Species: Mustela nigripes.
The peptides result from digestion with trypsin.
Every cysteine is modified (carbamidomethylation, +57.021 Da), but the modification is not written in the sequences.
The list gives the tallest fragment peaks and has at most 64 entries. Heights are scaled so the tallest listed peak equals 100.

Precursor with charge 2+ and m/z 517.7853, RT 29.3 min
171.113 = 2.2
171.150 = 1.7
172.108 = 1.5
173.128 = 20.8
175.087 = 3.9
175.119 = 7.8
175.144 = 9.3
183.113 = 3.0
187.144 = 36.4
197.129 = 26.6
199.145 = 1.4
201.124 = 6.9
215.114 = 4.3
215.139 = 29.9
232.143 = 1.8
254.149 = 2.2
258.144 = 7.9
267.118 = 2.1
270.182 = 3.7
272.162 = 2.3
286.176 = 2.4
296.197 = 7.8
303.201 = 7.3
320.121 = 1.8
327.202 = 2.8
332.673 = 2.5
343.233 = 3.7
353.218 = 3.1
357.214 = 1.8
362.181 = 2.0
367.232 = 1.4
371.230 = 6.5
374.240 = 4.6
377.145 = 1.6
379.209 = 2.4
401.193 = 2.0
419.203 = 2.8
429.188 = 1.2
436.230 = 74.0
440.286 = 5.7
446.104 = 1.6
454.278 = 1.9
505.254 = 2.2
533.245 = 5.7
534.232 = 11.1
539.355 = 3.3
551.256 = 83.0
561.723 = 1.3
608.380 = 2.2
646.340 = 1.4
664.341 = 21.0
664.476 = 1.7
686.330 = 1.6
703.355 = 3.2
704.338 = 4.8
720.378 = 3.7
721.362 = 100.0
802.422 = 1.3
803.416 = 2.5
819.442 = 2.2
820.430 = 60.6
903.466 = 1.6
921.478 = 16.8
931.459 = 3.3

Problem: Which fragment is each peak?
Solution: y1 +R 175.12 | y2 +G 232.14 | y3 +F 379.21 | y4 +G 436.23 | y5 +N[+0.9840] 551.26 | y6 +I 664.34 | y6(2+) 332.67 | y7 +G 721.36 | y8 +V 820.43 | y9 +T 921.48 | b2 +LT 215.14 | b4 +VG 371.23 | y2-17 215.11 | y3-17 362.18 | y4-17 419.20 | y5-17 534.23 | y7-17 704.34 | y9-18 903.47 | b2-18 197.13 | b3-18 296.20 | b4-18 353.22 | a2 187.14 | a4 343.23 | GI internal 171.11 | TV-28 internal 173.13 | TV-18 internal 183.11 | TV internal 201.12 | TVG internal 258.14 | VGI internal 270.18 | N[+0.9840]GF internal 320.12 | N[+0.9840]GFG internal 377.15

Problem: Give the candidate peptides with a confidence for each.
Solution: LTVGIN[+0.9840]GFGR [firm]

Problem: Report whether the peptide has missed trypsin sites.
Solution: None present.

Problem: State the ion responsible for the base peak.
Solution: m/z 721.362 is identified as y7, representing the last 7 residues (GINGFGR), charge 1+.